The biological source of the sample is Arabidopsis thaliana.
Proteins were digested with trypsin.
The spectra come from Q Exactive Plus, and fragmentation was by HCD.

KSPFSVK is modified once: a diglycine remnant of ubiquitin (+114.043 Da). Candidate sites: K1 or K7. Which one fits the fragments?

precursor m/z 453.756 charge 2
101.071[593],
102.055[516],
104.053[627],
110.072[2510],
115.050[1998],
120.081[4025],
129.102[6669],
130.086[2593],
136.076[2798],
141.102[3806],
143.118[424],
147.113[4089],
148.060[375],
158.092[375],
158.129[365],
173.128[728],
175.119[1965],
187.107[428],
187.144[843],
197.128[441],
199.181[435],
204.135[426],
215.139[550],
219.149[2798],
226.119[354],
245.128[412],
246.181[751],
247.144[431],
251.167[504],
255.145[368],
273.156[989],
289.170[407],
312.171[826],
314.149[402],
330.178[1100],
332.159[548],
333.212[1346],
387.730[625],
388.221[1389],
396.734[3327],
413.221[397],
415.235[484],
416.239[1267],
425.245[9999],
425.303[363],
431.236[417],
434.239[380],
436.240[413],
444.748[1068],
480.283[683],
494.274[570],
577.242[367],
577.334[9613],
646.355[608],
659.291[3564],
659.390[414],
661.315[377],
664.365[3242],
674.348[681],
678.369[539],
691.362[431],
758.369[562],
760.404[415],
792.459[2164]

Position of the modification: K1. Written out: K[GG]SPFSVK. On the basis of y1 at 147.113, y5 at 577.334 and y6 at 664.365, the site that fits is K1, not K7.

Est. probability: 99%
Peak assignments:
immonium F: 120.081
y1-H2O: 129.102
y1-NH3: 130.086
y1: 147.113
y2: 246.181
y5^2+: 289.170
b2-H2O: 312.171
int(SPF-H2O): 314.149
b2: 330.178
int(SPF): 332.159
y3: 333.212
precursor-H2O^2+: 444.748
y4: 480.283
y5: 577.334
y6-H2O: 646.355
y6: 664.365
b6: 760.404